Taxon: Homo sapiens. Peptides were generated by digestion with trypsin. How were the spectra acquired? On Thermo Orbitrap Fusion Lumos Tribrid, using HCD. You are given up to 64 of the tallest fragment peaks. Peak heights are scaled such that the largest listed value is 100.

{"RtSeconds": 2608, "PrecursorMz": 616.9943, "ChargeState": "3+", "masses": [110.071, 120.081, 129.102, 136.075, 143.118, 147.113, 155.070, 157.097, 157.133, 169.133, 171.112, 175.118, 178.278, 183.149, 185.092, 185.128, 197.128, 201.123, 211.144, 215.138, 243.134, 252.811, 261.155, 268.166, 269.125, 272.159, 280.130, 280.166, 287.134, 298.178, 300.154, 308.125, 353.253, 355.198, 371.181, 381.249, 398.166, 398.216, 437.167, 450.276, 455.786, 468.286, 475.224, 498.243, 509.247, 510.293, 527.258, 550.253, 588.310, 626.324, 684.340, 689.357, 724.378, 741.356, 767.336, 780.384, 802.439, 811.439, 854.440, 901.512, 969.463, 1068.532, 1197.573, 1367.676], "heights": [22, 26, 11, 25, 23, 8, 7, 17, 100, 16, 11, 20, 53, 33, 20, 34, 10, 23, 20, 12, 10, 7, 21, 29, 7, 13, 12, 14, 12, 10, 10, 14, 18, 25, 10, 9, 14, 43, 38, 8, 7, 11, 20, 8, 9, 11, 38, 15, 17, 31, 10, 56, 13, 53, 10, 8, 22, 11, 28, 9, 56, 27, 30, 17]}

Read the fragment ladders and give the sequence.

The precursor sits at m/z 616.9943 with charge 3+, so the neutral mass is 1847.961 Da.

y series, C-terminal end first, starting from the mass of water plus a proton (19.018):
y1 147.113: +128.095 = K
y(n) 261.155: +114.042 = perhaps N, or G + G
y(n) 398.216: +137.061 = H
y(n) 527.258: +129.042 = E
y(n) 626.324: +99.066 = V
y(n) 741.356: +115.032 = D
y(n) 854.440: +113.084 = L/I
y(n) 969.463: +115.023 = D
y(n) 1068.532: +99.069 = V
y(n) 1197.573: +129.041 = E
y(n) 1367.676: +170.103 = possibly A + V, or G + L/I (order not shown)
Between the last y ion and the whole peptide (MH+): 481.29 = a gap that this step does not resolve

b-ion ladder, read starting at the N-terminus, from a single proton (1.007):
b2 185.128: +184.121 = possibly A + L/I (order not shown)
b3 272.159: +87.031 = S

Across the two ladders, b 272.159 to the complement of y 1367.676: 210.14 = possibly L/I + P (order not shown)

Partial sequence: [184.121]S[210.14][170.103]EVDLDVEH[114.042]K. Mass does not tell L from I, so L stands for either.

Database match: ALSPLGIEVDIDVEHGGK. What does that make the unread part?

The gap of 184.121 is AL, calculated 184.121.
The gap of 210.14 is PL, calculated 210.137.
The gap of 170.103 is GI, calculated 170.106.
The gap of 114.042 is GG, calculated 114.043.
The peptide's calculated mass is 1847.963 Da.

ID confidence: high
Fragment annotation:
imm. H 110.071
y1-H2O 129.102
internal LG-CO 143.118
y1 147.113
internal SP-CO 157.097
a2 157.133
internal LG 171.112
internal PL-CO 183.149
internal SP 185.092
b2 185.128
internal LS 201.123
internal PL 211.144
internal IE-CO 215.138
internal IE 243.134
y3 261.155
internal PLG 268.166
b3 272.159
internal LSP-H2O 280.166
internal LSP 298.178
internal GIE 300.154
internal SPLG 355.198
y7++ 371.181
internal PLGI 381.249
y4 398.216
y5-H2O 509.247
internal PLGIE 510.293
y5 527.258
y6 626.324
y13++ 684.340
y7 741.356
y8 854.440
y9 969.463
y10 1068.532
y11 1197.573
y13 1367.676